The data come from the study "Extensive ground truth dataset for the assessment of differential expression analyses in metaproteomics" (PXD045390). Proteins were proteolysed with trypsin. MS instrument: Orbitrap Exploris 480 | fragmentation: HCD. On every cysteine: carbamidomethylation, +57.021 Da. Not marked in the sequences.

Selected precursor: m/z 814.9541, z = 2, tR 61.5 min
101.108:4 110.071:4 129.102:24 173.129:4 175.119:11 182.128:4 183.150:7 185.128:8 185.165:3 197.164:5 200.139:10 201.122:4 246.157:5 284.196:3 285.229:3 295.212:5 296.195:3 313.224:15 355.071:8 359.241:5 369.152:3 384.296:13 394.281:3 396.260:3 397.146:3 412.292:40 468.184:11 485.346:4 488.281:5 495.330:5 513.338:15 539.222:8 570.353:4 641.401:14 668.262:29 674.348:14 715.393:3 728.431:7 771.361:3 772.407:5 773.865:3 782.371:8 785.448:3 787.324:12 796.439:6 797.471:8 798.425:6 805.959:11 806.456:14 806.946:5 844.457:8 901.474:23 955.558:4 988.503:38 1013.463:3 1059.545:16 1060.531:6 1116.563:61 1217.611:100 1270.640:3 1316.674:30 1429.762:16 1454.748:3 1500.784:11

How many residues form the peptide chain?
Its length is 17 residues.

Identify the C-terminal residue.
It is arginine (R).

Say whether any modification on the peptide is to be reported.
Nope.

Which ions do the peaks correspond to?
101.108 → a1
173.129 → int(VT-CO)
175.119 → y1
182.128 → b2-H2O
185.128 → int(AL)
200.139 → b2
201.122 → int(VT)
246.157 → y2
284.196 → int(ALV)
285.229 → a3
295.212 → b3-H2O
296.195 → b3-NH3
313.224 → b3
359.241 → y3
384.296 → a4
394.281 → b4-H2O
412.292 → b4
485.346 → a5
488.281 → y4
495.330 → b5-H2O
513.338 → b5
570.353 → b6
641.401 → b7
674.348 → y6
715.393 → y15++
728.431 → b8
785.448 → b9
805.959 → p-H2O++
806.456 → p-H2O++ 13C
844.457 → y8
901.474 → y9
955.558 → b11
988.503 → y10
1059.545 → y11
1116.563 → y12
1217.611 → y13
1316.674 → y14
1429.762 → y15
1500.784 → y16

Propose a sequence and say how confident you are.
{"KALVTGASGGIGEEIAR": "high"}